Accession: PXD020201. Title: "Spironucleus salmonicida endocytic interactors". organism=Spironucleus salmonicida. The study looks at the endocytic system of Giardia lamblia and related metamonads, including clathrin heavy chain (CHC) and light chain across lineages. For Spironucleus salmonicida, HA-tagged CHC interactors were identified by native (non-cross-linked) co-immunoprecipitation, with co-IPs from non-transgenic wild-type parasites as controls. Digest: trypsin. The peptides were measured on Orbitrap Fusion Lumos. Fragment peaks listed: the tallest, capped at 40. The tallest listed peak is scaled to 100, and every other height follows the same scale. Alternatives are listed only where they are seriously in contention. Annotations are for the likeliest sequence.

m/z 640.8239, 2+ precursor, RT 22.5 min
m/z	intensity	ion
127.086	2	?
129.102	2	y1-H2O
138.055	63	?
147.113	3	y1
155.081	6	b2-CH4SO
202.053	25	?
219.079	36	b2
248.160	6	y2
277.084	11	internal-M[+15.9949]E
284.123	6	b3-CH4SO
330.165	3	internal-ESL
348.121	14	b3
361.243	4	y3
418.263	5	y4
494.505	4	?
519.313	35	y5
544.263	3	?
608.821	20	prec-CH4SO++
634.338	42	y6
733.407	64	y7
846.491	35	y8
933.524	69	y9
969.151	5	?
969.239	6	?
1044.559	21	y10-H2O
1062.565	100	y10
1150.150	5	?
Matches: {"AM[+15.9949]ESLVDTGLTK": "99%"}
PTMs: oxidation on M2
Molecular formula: C53H93N13O21S
Precursor mass error: +0.2 ppm
Share of listed intensity explained: 81%
Bond coverage: 10 of 11
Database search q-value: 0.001
Protein match: Aldo/keto reductase (SS50377_13549, V6LP61)
Species: Spironucleus salmonicida
Precursor neutral mass: 1279.633 Da
Order not fixed by the main ion series: A1-M2